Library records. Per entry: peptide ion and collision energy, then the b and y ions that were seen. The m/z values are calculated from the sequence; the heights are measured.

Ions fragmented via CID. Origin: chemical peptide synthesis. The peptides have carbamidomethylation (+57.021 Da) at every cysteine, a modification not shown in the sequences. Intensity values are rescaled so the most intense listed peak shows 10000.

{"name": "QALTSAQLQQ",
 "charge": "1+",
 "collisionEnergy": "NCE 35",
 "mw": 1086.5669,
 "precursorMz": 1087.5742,
 "mz_values": [313.1870, 388.2191, 414.2347, 501.2667, 516.2776, 572.3038, 587.3148, 674.3468, 700.3624, 775.3945, 813.4465, 888.4785, 941.5051, 959.5156],
 "intensity_values": [88, 561, 110, 914, 1390, 1014, 1182, 1113, 2734, 2119, 6011, 2576, 10000, 585],
 "assignment": ["b(3)", "y(3)", "b(4)", "b(5)", "y(4)", "b(6)", "y(5)", "y(6)", "b(7)", "y(7)", "b(8)", "y(8)", "b(9)", "y(9)"]}

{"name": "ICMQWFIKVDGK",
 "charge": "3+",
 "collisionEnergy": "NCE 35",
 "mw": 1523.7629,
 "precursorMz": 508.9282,
 "mz_values": [147.1128, 160.0842, 204.1343, 274.1220, 319.1612, 330.2080, 403.7422, 405.1625, 418.2296, 496.7818, 533.2211, 546.3246, 554.2775, 560.8111, 626.3314, 659.4086, 661.3252, 689.8359, 706.3467, 719.3004, 806.4771, 866.3688, 979.4528, 992.5564, 1107.5479, 1120.6150, 1206.6162],
 "intensity_values": [23, 4, 1295, 1165, 115, 53, 117, 158, 273, 619, 121, 259, 55, 527, 10000, 259, 3113, 247, 6265, 340, 244, 222, 418, 339, 9, 31, 2],
 "assignment": ["y(1)", "y(3)++", "y(2)", "b(2)", "y(3)", "y(6)++", "y(7)++", "b(3)", "y(4)", "y(8)++", "b(4)", "y(5)", "b(8)++", "y(9)++", "y(10)++", "y(6)", "b(10)++", "b(11)++", "y(11)++", "b(5)", "y(7)", "b(6)", "b(7)", "y(8)", "b(8)", "y(9)", "b(9)"]}

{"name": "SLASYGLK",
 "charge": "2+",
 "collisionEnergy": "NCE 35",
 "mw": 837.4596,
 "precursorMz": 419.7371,
 "mz_values": [147.1128, 201.1234, 240.6445, 260.1969, 272.1605, 317.2183, 319.6790, 359.1925, 376.2211, 480.2816, 522.2559, 567.3137, 579.2773, 638.3508, 692.3614, 751.4349],
 "intensity_values": [34, 2991, 1, 16, 447, 105, 71, 82, 144, 168, 33, 839, 21, 10000, 100, 40],
 "assignment": ["y(1)", "b(2)", "y(4)++", "y(2)", "b(3)", "y(3)", "y(6)++", "b(4)", "y(7)++", "y(4)", "b(5)", "y(5)", "b(6)", "y(6)", "b(7)", "y(7)"]}